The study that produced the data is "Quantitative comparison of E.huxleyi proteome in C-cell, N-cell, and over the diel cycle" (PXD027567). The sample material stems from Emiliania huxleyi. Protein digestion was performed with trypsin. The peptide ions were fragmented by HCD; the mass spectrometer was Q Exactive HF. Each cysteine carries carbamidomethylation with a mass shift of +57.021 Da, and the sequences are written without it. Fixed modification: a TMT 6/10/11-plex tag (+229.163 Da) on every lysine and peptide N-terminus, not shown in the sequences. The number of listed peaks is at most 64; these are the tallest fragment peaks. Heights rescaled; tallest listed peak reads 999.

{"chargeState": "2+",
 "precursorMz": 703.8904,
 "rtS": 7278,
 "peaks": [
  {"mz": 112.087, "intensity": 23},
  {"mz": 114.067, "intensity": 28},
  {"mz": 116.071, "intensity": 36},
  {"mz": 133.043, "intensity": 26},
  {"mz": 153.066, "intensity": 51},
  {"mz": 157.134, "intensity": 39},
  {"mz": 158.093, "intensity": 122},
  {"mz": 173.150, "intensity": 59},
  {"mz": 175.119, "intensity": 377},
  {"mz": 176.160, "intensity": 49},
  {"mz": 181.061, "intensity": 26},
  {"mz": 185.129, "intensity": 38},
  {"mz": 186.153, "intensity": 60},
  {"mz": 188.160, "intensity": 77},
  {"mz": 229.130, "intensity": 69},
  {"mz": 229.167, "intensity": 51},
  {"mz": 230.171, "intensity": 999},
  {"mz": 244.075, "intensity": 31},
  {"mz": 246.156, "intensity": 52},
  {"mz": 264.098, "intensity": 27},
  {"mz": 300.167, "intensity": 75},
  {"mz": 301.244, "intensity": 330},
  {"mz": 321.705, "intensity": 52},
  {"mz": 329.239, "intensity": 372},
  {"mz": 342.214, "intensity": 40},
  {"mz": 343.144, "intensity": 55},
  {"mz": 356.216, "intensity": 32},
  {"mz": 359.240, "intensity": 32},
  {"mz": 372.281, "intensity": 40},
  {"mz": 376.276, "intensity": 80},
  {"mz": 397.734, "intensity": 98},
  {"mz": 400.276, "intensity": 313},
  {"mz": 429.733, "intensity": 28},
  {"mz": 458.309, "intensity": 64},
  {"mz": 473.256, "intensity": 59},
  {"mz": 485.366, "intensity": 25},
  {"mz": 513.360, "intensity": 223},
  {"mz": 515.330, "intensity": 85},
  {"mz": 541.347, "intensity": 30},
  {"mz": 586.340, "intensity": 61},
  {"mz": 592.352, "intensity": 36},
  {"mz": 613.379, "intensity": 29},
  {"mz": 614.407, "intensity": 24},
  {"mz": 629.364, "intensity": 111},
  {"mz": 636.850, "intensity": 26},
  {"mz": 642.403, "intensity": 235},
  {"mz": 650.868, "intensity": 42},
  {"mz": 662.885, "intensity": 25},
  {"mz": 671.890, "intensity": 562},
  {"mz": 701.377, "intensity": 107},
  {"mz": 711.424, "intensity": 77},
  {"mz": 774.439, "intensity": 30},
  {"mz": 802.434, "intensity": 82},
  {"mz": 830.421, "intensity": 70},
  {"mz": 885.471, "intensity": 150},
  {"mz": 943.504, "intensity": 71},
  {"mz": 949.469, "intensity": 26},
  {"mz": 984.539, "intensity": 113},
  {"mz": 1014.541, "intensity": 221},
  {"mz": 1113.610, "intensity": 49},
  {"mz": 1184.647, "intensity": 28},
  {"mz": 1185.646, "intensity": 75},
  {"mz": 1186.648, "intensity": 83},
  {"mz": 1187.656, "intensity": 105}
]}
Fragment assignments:
175.119  y1 +R
246.156  y2 +A
359.240  y3 +L
458.309  y4 +V
329.239  b1 +V
400.276  b2 +A
513.360  b3 +L
642.403  b4 +E
802.434  b5 +C
949.469  b6 +M(ox)
158.093  y1-NH3
229.130  y2-NH3
342.214  y3-NH3
541.347  y5-CH4SO
701.377  y6-CH4SO
830.421  y7-CH4SO
943.504  y8-CH4SO
1014.541  y9-CH4SO
885.471  b6-CH4SO
984.539  b7-CH4SO
301.244  a1
372.281  a2
485.366  a3
614.407  a4
774.439  a5
671.890  precursor-CH4SO^2+
112.087  imm(R-NH3)
133.043  imm(C(cam))
230.171  whole tag
Proposed peptide: VALECM(ox)VLAR (confidence 0.99)
Modifications: oxidation on M6; Formula: C57[13C]4H108N15[15N]O17S2; Monoisotopic mass: 1405.7624 Da; Mass error: +2.7 ppm; Intensity explained: 72%; Cleavages seen: 9 of 9; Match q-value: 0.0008; Precursor neutral mass: 1405.766 Da